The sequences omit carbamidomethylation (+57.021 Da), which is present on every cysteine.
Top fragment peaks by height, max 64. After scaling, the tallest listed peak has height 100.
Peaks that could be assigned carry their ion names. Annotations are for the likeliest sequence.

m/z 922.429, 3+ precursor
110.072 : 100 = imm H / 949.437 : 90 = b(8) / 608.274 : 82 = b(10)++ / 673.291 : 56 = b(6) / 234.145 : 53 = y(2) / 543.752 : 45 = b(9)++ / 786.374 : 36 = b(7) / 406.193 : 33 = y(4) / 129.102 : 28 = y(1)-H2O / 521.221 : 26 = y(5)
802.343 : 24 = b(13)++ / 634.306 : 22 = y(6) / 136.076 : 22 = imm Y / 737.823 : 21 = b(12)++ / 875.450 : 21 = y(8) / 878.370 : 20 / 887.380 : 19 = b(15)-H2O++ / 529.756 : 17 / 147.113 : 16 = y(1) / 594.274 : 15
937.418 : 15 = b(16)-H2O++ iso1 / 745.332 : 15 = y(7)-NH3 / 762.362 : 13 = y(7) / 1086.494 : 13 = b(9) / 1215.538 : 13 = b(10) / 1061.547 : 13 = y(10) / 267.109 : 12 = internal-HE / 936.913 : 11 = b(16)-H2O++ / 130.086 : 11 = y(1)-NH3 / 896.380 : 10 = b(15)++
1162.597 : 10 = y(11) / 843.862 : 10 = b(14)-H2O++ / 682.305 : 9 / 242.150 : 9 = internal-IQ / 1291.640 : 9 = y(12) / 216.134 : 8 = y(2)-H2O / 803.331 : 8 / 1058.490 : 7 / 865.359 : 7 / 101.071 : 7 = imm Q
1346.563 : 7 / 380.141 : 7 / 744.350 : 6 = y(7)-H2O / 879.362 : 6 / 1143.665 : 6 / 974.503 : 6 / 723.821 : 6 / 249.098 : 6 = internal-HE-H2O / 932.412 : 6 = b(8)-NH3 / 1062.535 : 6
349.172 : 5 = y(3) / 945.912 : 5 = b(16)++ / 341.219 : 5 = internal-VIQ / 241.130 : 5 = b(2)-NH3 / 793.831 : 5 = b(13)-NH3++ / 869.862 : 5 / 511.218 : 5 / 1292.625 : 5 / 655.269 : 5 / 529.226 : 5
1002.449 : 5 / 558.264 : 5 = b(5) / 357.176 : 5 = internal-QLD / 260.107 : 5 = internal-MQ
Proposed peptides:
1. TREGNDLYHEMQETSVIQLDGDSK | 99%
Modified residues: none
Molecular formula: C114H181N33O45S
Calculated mass: 2764.2610 Da
Explained intensity: 86%
Bonds covered: 18 of 23
Source protein: ATP synthase subunit beta, mitochondrial (atp-2, P23704)
Protein positions: 229-252

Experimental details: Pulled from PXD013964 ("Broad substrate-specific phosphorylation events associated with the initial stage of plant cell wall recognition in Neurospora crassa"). The analysed material came from Neurospora crassa. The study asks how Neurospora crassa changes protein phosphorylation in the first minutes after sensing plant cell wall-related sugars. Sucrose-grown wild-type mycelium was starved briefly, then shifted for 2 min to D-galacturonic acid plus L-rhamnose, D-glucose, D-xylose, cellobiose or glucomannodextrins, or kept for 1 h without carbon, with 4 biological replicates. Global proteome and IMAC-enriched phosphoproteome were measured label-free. Recorded for this sample: strain: FGSC 2489; genotype: wild type; medium: Vogel's salts, pre-grown on 2% sucrose; treatment: D-galacturonic acid + L-rhamnose; dose: 1 mM each; time: 2 minute. Digestion of the proteins employed trypsin. Recorded on Q Exactive.